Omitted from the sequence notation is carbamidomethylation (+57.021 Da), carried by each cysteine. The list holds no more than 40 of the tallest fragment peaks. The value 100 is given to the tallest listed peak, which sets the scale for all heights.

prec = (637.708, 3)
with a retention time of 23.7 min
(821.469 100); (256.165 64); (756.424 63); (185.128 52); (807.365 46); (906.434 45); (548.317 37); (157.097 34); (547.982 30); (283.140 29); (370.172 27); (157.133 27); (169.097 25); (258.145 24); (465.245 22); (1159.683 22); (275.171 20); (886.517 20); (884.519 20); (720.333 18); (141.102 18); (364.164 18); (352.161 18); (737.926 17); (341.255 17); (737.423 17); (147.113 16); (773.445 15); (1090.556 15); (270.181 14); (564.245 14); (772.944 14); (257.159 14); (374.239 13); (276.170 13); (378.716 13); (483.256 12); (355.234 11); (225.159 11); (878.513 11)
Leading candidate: GVIPANSIFKKPGEVVQK
Confidence: 0.99
Other contenders: n/a
Modifications: none
Share of listed intensity explained: 54%
Bond coverage: 10 of 17
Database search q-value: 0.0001
Precursor neutral mass: 1910.102 Da
Order not fixed by the main ion series: G1-V2, N6-I8, F9-K10, P12-V15
Assigned peaks: 147.11 is y1, 157.10 is b2, 257.16 is y2-H2O, 258.15 is y2-NH3, 270.18 is b3, 275.17 is y2, 283.14 is internal-PAN, 370.17 is internal-PANS, 374.24 is y3, 378.72 is y7 2+, 483.26 is internal-PANSI, 547.98 is y15 3+, 548.32 is y15 3+ isotope, 737.42 is y13 2+, 737.93 is y13 2+ isotope, 756.42 is y7, 772.94 is y14 2+, 773.45 is y14 2+ isotope, 821.47 is y15 2+, 884.52 is y8, 1159.68 is y10

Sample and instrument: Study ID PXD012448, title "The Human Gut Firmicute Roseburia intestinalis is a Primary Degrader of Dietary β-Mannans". The sample comes from Roseburia intestinalis L1-82. The proteins underwent trypsin digestion. The measurements used Q Exactive as the mass spectrometer and HCD for fragmentation.